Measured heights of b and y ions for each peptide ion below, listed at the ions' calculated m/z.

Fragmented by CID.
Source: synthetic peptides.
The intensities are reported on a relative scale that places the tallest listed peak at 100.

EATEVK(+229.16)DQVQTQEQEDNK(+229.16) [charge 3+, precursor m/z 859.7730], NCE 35
- 302.135 <1%> = b3
- 367.698 <3%> = y4 2+
- 376.276 <39%> = y1
- 431.177 <3%> = b4
- 431.727 <5%> = y5 2+
- 444.255 <3%> = b6 2+
- 490.319 <64%> = y2
- 496.248 <4%> = y6 2+
- 501.769 <7%> = b7 2+
- 530.246 <7%> = b5
- 560.278 <12%> = y7 2+
- 565.798 <16%> = b8 2+
- 605.346 <92%> = y3
- 610.801 <38%> = y8 2+
- 615.332 <53%> = b9 2+
- 674.831 <34%> = y9 2+
- 679.362 <38%> = b10 2+
- 724.365 <24%> = y10 2+
- 729.885 <28%> = b11 2+
- 734.388 <100%> = y4
- 788.394 <21%> = y11 2+
- 793.915 <63%> = b12 2+
- 845.908 <62%> = y12 2+
- 862.447 <4%> = y5
- 887.504 <26%> = b6
- 922.465 <46%> = b14 2+
- 986.987 <45%> = b15 2+
- 991.489 <96%> = y6
- 1002.531 <20%> = b7
- 1024.537 <41%> = y13 2+
- 1044.500 <33%> = b16 2+
- 1074.071 <14%> = y14 2+
- 1101.522 <36%> = b17 2+
- 1119.548 <36%> = y7
- 1130.589 <24%> = b8
- 1138.592 <5%> = y15 2+
- 1189.116 <4%> = y16 2+
- 1220.596 <55%> = y8
- 1229.657 <53%> = b9
- 1348.654 <37%> = y9
- 1357.716 <32%> = b10
- 1447.723 <11%> = y10
- 1458.764 <13%> = b11
- 1586.822 <5%> = b12
- 1690.808 <1%> = y12
- 1715.865 <3%> = b13

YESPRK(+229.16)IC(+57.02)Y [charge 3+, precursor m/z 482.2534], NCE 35
- 182.081 <4%> = y1
- 293.113 <17%> = b2
- 342.112 <3%> = y2
- 380.145 <3%> = b3
- 455.196 <2%> = y3
- 477.198 <5%> = b4
- 533.307 <11%> = y6 2+
- 552.324 <7%> = b7 2+
- 576.823 <100%> = y7 2+
- 632.339 <14%> = b8 2+
- 633.299 <4%> = b5
- 641.345 <13%> = y8 2+

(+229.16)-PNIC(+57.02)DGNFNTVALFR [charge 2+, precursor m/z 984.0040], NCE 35
- 322.187 <1%> = y2
- 435.271 <2%> = y3
- 441.266 <10%> = b2
- 506.309 <4%> = y4
- 554.350 <11%> = b3
- 605.377 <3%> = y5
- 706.425 <3%> = y6
- 707.333 <1%> = y12 2+
- 714.381 <9%> = b4
- 820.468 <4%> = y7
- 829.408 <82%> = b5
- 886.429 <3%> = b6
- 967.536 <3%> = y8
- 1000.472 <11%> = b7
- 1081.579 <3%> = y9
- 1138.600 <100%> = y10
- 1147.540 <10%> = b8
- 1253.627 <10%> = y11
- 1261.583 <6%> = b9
- 1362.631 <4%> = b10
- 1413.658 <22%> = y12
- 1461.699 <6%> = b11
- 1526.742 <5%> = y13
- 1532.736 <6%> = b12
- 1640.785 <3%> = y14
- 1645.821 <4%> = b13
- 1792.889 <8%> = b14